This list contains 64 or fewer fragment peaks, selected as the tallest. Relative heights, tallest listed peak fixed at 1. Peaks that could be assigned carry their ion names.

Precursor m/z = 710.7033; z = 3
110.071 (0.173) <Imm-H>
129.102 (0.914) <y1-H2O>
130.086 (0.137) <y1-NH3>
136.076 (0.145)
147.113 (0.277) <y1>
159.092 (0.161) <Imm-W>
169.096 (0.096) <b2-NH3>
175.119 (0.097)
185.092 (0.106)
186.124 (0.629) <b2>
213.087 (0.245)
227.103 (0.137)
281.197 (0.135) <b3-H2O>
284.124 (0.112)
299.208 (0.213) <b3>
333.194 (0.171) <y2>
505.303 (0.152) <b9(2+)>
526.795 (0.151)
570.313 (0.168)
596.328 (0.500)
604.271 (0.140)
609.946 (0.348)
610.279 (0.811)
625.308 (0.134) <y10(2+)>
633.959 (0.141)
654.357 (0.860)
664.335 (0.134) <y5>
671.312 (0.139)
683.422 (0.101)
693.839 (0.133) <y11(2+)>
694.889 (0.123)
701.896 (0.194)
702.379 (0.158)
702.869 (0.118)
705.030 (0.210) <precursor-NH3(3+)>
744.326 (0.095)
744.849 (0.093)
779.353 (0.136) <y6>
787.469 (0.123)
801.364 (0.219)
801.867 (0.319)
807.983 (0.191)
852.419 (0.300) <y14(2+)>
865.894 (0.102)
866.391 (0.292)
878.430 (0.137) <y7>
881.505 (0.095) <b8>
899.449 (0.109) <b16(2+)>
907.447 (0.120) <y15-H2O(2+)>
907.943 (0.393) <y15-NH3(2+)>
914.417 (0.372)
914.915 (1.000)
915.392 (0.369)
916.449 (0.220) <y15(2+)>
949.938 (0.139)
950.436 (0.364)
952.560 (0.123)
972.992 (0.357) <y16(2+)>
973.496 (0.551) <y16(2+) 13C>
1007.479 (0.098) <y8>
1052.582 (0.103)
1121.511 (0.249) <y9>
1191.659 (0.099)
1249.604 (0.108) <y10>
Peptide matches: {"GKIQGFLHKNEVDETTWK": "99%"}
Modified residues: none
Elemental formula: C96H148N26O29
Bonds covered: 12 of 17
Order taken from the database: G1-K2, G5-L7, E14-T16

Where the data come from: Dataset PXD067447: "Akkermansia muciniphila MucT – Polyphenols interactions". The sample was sourced from Akkermansia muciniphila ATCC BAA-835. Experimental condition: strain: MucT (ATCC BAA-835); material: cells; medium: basal medium; treatment: vehicle control; time: 12 h. Proteins were digested with trypsin. Mass spectrometer Orbitrap Exploris 480, fragmentation HCD.